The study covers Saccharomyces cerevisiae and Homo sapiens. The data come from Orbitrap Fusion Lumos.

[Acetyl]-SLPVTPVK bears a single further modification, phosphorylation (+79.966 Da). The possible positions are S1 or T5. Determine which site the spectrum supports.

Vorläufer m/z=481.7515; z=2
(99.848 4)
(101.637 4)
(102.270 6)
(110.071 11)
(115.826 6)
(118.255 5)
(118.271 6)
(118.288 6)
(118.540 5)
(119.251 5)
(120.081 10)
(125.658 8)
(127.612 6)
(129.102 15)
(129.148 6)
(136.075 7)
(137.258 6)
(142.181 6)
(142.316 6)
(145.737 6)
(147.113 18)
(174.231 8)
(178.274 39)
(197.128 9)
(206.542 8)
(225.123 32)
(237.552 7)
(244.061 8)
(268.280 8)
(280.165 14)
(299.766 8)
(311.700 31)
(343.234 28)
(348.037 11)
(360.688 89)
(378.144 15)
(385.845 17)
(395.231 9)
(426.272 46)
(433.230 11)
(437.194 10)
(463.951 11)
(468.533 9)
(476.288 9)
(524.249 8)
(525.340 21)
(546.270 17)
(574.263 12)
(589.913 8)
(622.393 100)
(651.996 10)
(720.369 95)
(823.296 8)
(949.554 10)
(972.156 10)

Site: T5. Peptide: [Acetyl]-SLPVT[Phospho]PVK. Ion evidence (y6(2+) at 360.688, y4 at 524.249 and y6 at 720.369) fits T5, not S1.

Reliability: high
Fragment assignments:
147.11  y1
343.23  y3
524.25  y4
720.37  y6
360.69  y6(2+)
129.10  y1-H2O
426.27  y4-H3PO4
525.34  y5-H3PO4
622.39  y6-H3PO4
311.70  y6-H3PO4(2+)
225.12  b2-H2O
197.13  int(PV)
378.14  int(PVT[Phospho])
574.26  int(PVT[Phospho]PV)